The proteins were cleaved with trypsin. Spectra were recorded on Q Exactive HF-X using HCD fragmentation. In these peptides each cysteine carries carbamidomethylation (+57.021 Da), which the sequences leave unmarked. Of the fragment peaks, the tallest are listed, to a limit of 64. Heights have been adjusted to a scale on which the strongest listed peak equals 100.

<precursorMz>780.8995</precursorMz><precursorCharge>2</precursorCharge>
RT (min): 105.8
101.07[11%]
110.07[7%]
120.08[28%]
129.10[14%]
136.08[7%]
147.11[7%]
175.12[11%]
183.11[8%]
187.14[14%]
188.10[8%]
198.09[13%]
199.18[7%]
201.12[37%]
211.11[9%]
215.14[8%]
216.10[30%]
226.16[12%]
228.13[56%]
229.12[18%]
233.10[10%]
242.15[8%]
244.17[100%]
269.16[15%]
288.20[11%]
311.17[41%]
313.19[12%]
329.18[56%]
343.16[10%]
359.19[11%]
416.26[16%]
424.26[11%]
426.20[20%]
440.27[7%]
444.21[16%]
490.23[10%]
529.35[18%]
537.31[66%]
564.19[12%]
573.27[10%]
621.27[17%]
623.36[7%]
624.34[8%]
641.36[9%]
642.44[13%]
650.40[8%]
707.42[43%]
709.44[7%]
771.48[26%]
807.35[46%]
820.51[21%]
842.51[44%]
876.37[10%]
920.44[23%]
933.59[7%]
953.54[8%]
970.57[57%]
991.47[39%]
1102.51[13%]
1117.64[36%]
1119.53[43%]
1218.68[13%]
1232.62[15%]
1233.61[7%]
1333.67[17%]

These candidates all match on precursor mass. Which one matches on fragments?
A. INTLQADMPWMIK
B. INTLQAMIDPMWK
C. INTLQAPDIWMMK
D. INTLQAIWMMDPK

INTLQAIWMMDPK (D). Looking at matched b and y ions, we get 9 for A, 9 for B, 9 for C and 14 for D.

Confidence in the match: firm
Fragment assignments:
101.07	imm Q
129.10	y1-H2O+
147.11	y1+
187.14	internal TL-CO
188.10	internal NT-CO
198.09	internal NT-H2O
211.11	b2-NH3+
215.14	internal TL
216.10	internal NT
226.16	y2-H2O+
228.13	b2+
242.15	internal LQ
244.17	y2+
311.17	b3-H2O+
313.19	internal LQA
329.18	b3+
359.19	y3+
424.26	b4-H2O+
490.23	y4+
564.19	internal WMMD
621.27	y5+
623.36	b6-H2O+
624.34	b6-NH3+
641.36	b6+
807.35	y6+
920.44	y7+
991.47	y8+
1102.51	y9-NH3+
1119.53	y9+
1232.62	y10+
1333.67	y11+
Likely co-fragmented peptide: DINTFQAEILQLR, charge 2, m/z 780.93; its peaks: y1+ 175.12, b2+ 229.12, y2+ 288.20, b3+ 343.16, y3+ 416.26, b4+ 444.21, y4+ 529.35, y6+ 771.48, y7+ 842.51, y8+ 970.57, y9+ 1117.64, y10+ 1218.68